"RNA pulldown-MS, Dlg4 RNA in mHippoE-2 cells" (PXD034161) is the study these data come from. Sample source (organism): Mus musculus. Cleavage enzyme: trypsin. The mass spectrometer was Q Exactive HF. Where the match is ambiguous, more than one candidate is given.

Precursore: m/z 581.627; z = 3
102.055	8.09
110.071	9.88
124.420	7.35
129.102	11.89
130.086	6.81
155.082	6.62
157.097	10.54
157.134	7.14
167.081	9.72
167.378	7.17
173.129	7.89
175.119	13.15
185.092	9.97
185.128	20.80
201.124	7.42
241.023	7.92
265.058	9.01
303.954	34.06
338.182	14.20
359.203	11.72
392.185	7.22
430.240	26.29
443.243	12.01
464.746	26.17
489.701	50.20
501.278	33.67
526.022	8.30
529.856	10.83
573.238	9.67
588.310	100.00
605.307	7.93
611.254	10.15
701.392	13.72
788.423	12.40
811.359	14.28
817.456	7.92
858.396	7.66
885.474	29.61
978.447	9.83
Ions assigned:
- 588.310: y6
- 501.278: y5
- 885.474: y9
- 430.240: y4
- 701.392: y7
- 175.119: y1
- 788.423: y8
- 443.243: y9(2+)
- 359.203: y3
- 185.092: b3-17(2+)
- 102.055: Imm-E
- 173.129: internal-SL-28
- 858.396: b9
- 201.124: internal-SL
Match: QKEGAEGASPSLSAAPSR
Est. probability: 0.90
Calculated monoisotopic mass: 1741.8595 Da
Matched intensity: 47%
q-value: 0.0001